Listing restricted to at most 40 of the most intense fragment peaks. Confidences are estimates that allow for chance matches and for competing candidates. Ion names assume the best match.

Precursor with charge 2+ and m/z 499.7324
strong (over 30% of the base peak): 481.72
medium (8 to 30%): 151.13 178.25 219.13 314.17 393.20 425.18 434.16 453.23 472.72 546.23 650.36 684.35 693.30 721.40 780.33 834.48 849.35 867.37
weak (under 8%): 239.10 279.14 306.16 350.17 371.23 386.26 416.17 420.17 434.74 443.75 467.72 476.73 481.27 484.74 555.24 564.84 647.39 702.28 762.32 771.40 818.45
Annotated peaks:
y2 +SL: 219.13
y3 +S: 306.16
y4 +F: 453.23
b5: 546.23
b6 +F: 693.30
b7 +S: 780.33
b8 +S: 867.37
b7-H2O: 762.32
b8-H2O: 849.35
b8-H2O++: 425.18
Sequences that fit:
- THSGYFSSL (99%)
Theoretical neutral mass: 997.4505 Da; Error: -0.3 ppm; Matched intensity: 32%; Bonds covered: 4 of 8; Source protein: Insulin-like growth factor 2 mRNA-binding protein 2 (IGF2BP2, Q9Y6M1); Organism: Homo sapiens; Neutral mass: 997.450 Da; Residues the ladder does not order: T1-Y5
Probably co-isolated: THAVQIALM[+15.9949] (2+, m/z 500.27): y2 279.14, y3 350.17, b6 650.36, b7 721.40, b8 834.48

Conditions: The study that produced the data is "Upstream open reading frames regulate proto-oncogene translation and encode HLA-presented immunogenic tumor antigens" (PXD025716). The sample originates from Homo sapiens. Conditions of this sample: material: CD34-enriched hematopoietic progenitor cells from mobilized blood; clinical group: benign (no hematological malignancy); extract: HLA class I peptides (W6/32 immunoaffinity); method: nano-LC-MS/MS, Orbitrap Fusion Lumos, CID, positive. The samples were not digested with a protease. Fragmentation | CID.